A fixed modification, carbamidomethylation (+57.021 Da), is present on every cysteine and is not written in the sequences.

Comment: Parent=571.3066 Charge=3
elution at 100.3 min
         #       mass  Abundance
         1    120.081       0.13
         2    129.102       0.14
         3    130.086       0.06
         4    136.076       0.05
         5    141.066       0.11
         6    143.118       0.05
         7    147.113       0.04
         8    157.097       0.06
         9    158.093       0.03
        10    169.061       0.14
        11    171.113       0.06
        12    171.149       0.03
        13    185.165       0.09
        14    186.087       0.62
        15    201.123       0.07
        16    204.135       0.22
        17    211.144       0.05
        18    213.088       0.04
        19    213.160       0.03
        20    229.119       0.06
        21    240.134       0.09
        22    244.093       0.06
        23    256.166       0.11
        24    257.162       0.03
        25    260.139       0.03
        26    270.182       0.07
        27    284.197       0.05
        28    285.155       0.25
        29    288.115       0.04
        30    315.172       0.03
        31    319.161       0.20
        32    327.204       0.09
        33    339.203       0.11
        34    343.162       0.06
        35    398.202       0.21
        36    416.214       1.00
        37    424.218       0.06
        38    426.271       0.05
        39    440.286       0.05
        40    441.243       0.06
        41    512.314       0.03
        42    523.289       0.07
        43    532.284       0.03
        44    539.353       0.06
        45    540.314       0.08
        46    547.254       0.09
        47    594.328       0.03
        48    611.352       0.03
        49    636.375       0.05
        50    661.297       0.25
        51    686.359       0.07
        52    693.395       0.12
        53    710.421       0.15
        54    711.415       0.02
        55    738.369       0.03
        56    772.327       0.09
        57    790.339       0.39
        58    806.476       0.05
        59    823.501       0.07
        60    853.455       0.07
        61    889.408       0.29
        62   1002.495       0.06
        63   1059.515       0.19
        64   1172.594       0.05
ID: ANVVGVLGLVENMPDGK
Est. probability: 0.99
Mass error: +0.3 ppm
Intensity explained: 84%
Measured neutral mass: 1710.898 Da
Stretches of unproven order: A1-N2, V4-G5
Fragment matches: y1-H2O (129.102), y1-NH3 (130.086), internal-LG-CO (143.118), y1 (147.113), internal-VG (157.097), a2 (158.093), b2-NH3 (169.061), internal-LG (171.113), internal-VL-CO (185.165), b2 (186.087), internal-VE-CO (201.123), y2 (204.135), internal-PD (213.088), internal-VL (213.160), internal-VE (229.119), internal-EN (244.093), internal-VVG (256.166), a3 (257.162), internal-GVL (270.182), internal-LGL (284.197), b3 (285.155), y3 (319.161), internal-GVLG (327.204), internal-VEN (343.162), y4-H2O (398.202), y4 (416.214), b5-NH3 (424.218), b5 (441.243), b6-NH3 (523.289), b6 (540.314), y5 (547.254), b7-NH3 (636.375), y6 (661.297), b8-NH3 (693.395), b8 (710.421), y7-H2O (772.327), y7 (790.339), b9-NH3 (806.476), b9 (823.501), y8 (889.408), y9 (1002.495), y10 (1059.515), y11 (1172.594)

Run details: Sample organism: Methylocystis hydrogenophila. Conditions of this sample: strain: SC2; material: cells. Digested with trypsin. The peptides were measured on Q Exactive.